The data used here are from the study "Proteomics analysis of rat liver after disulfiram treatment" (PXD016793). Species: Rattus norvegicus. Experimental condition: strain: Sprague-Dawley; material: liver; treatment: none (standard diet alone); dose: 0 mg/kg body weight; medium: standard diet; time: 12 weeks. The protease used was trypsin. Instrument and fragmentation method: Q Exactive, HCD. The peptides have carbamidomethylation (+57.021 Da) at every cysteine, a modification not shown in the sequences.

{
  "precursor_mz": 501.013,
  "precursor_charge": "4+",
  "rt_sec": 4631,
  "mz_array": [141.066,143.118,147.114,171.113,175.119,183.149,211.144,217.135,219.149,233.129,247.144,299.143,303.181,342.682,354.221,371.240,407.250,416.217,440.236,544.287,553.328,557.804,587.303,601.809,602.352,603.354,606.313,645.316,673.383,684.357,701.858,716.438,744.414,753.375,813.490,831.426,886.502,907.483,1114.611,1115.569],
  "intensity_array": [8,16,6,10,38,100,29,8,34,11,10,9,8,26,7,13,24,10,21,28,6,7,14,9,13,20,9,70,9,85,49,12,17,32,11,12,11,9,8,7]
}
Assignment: VPYYNIHPMPVHLHQR
Reliability: high, 90%
Mods: none
Molecular formula: C93H137N27O21S
Matched intensity: 12%
From protein: GDH/6PGL endoplasmic bifunctional protein (H6pd, A6IUC4)
Location: 652-667
Ions assigned:
- y1, 175.119
- y2, 303.181
- y3, 440.236
- y4, 553.328
- y9 2+, 557.804
- y7, 886.502
- y9, 1114.611